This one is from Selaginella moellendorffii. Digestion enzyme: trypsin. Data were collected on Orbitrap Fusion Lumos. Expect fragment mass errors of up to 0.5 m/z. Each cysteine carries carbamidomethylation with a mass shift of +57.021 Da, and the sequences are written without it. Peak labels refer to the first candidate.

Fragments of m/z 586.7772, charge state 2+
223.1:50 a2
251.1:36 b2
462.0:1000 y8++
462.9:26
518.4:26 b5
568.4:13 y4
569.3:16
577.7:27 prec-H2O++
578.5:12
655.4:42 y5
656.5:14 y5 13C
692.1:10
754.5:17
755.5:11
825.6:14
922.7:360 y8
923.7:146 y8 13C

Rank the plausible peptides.
SYPAVSEEYK
Confidence: very strong

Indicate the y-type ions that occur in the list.
y4, y5 and y8.

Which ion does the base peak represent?
m/z: 462.0 | Ion: y8++ | Description: the last 8 residues (PAVSEEYK), charge 2+

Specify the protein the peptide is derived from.
L-ascorbate peroxidase (SELMODRAFT_270176, D8QQ91), residues 4 to 13; the same sequence is also encoded elsewhere (other genes: 1).